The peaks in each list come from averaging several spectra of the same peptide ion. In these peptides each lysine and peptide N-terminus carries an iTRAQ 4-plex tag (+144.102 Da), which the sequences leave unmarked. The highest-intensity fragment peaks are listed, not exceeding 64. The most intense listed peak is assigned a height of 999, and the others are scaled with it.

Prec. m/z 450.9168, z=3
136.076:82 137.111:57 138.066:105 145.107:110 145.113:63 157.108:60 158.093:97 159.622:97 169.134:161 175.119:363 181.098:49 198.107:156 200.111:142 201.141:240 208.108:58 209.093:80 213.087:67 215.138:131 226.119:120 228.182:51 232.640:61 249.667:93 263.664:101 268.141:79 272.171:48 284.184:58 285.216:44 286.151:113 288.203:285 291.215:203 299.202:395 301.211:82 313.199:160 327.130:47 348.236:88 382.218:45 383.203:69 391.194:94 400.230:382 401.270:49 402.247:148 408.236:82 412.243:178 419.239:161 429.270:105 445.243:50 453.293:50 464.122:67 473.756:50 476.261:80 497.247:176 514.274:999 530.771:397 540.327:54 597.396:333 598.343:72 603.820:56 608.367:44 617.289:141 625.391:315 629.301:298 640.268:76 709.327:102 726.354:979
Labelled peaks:
- 514.274: y4
- 726.354: y6
- 400.230: y3
- 175.119: y1
- 597.396: a4
- 625.391: b4
- 629.301: y5
- 412.243: b2-NH3
- 497.247: y4-NH3
- 419.239: b6^2
- 313.199: b4^2
- 215.138: b2^2
- 226.119: int QP
- 286.151: y2-NH3
- 145.107: tag ion
- 429.270: b2
- 709.327: y6-NH3
- 263.664: b3^2
- 158.093: y1-NH3
- 301.211: b1
- 476.261: b7^2
- 383.203: y3-NH3
- 213.087: int PD
- 157.108: y1-H2O
- 445.243: p-NH3^3
- 327.130: int PDN
- 382.218: y3-H2O
- 608.367: b4-NH3
Possible sequences:
1. RQPVPDNPQR (confidence 0.99)
Mods: only the fixed ones | Monoisotopic mass: 1349.7286 Da | Matched intensity: 59%

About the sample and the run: Sample organism: Plasmodium falciparum. Fragmentation method: HCD.